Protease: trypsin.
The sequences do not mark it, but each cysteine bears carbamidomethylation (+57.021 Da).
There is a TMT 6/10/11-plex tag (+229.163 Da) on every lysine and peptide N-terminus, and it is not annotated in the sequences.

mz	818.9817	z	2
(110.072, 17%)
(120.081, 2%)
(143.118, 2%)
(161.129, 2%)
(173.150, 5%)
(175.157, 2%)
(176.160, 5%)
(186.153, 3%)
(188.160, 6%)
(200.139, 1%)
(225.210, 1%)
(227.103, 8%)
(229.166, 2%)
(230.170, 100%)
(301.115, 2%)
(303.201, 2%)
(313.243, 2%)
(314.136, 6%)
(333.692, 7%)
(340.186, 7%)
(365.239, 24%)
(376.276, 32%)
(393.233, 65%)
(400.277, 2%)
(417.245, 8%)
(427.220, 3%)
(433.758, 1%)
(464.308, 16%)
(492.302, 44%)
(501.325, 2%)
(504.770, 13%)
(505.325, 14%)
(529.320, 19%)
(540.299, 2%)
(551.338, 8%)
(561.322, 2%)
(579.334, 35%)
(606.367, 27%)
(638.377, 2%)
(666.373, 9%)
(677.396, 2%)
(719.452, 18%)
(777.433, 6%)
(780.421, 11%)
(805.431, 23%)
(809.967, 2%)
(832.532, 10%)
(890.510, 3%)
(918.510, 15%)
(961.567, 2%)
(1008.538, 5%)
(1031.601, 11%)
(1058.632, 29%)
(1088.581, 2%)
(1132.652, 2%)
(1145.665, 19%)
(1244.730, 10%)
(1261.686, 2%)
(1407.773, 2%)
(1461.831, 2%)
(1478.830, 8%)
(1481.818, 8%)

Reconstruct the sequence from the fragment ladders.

Since the precursor at m/z 818.9817 has charge 2+, its neutral mass is 1635.949 Da.

Beginning at water plus a proton (19.018), read the y ions from the C-terminus:
y1 376.276: +357.258 = K(+229.16)
y2 505.325: +129.049 = E
y3 606.367: +101.042 = T
y4 719.452: +113.085 = L/I
y5 832.532: +113.080 = L/I
y6 961.567: +129.035 = E
y7 1058.632: +97.065 = P
y8 1145.665: +87.033 = S
y9 1244.730: +99.065 = V
Delta (MH+ - last y): 392.23 = Y with the terminal +229.16

Beginning at a proton (1.007), read the b ions from the N-terminus:
b1 393.233: +392.226 = Y with the terminal +229.16
b2 492.302: +99.069 = V
b3 579.334: +87.032 = S
b5 805.431: +226.097 = perhaps E + P (order unknown)
b6 918.510: +113.079 = L/I
b7 1031.601: +113.091 = L/I
b8 1132.652: +101.051 = T
b9 1261.686: +129.034 = E
Difference between MH+ less water and the last b ion: 357.26 = K(+229.16)

Record: peptide YVSPELLTEK, matched; mass 1635.949 Da, calculated. Telling L from I takes more than these masses.

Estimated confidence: 0.99
Peak labels: 376.276: y1 +K; 505.325: y2 +E; 606.367: y3 +T; 719.452: y4 +L; 832.532: y5 +L; 961.567: y6 +E; 1058.632: y7 +P; 1145.665: y8 +S; 1244.730: y9 +V; 393.233: b1 +Y; 492.302: b2 +V; 579.334: b3 +S; 805.431: b5 +PE; 918.510: b6 +L; 1031.601: b7 +L; 1132.652: b8 +T; 1261.686: b9 +E; 561.322: b3-H2O; 365.239: a1; 464.308: a2; 551.338: a3; 777.433: a5; 809.967: precursor-H2O^2+; 227.103: PE internal; 314.136: SPE internal; 340.186: PEL internal; 427.220: SPEL internal; 230.170: cleaved tag